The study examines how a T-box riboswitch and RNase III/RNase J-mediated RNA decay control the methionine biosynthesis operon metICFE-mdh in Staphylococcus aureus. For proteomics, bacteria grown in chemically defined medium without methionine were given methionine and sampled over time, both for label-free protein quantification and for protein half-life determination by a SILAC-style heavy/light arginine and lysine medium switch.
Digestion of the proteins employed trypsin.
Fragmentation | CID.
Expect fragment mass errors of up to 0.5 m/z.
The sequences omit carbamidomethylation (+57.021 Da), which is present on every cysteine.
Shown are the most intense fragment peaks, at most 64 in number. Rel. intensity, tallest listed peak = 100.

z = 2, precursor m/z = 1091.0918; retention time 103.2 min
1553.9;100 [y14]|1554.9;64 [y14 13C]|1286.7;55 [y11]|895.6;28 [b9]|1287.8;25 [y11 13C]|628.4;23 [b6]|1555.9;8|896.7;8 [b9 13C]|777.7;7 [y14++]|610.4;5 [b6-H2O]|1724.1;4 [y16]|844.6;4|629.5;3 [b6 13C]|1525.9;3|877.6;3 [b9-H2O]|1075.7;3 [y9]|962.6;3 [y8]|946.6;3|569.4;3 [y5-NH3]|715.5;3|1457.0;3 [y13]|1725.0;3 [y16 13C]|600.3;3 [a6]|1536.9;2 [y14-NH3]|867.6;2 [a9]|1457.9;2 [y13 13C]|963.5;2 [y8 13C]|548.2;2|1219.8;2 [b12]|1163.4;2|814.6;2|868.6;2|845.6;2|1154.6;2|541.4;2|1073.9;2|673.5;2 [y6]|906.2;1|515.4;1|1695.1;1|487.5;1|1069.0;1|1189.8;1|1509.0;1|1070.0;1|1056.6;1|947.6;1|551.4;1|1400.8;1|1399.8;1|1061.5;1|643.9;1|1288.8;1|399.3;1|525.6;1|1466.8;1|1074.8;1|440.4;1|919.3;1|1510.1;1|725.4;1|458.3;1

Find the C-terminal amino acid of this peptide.
It is arginine (R).

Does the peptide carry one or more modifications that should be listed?
Negative.

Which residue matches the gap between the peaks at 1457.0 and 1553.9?
With a residue mass of 97.1, proline (P) matches the gap of 96.9.

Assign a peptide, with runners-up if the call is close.
SKELGIPGIPNICESVQIAR, probability 99%

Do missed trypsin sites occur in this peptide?
Missed cleavage count: 1; located after K2.

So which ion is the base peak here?
Identity of m/z 1553.9: y14 - the last 14 residues (PGIPNICESVQIAR), charge 1+.

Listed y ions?
y6, y8, y9, y11, y13, y14 and y16.

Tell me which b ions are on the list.
b6, b9 and b12.